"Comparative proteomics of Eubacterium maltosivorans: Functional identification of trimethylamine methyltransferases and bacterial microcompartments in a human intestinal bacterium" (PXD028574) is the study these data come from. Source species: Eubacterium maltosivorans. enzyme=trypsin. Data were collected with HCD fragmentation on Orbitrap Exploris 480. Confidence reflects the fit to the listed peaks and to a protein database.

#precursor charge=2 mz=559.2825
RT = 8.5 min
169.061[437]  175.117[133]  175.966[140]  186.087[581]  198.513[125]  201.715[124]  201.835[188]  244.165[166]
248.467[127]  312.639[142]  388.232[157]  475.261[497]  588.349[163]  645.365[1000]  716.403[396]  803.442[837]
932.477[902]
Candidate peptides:
  GQESAGISVNR, 99%
Modified residues: none
Elemental formula: C44H76N16O18
Source protein: Amidophosphoribosyltransferase (purF, A0A4P9C7A3)
Protein's organism: Eubacterium maltosivorans
Neutral mass: 1116.550 Da
Residues the ladder does not order: G1-Q2, V9-N10
Marked peaks: y(1) (175.117), y(3) (388.232), y(4) (475.261), y(5) (588.349), y(6) (645.365), y(7) (716.403), y(8) (803.442), y(9) (932.477), b(2) (186.087), b(2)-NH3 (169.061)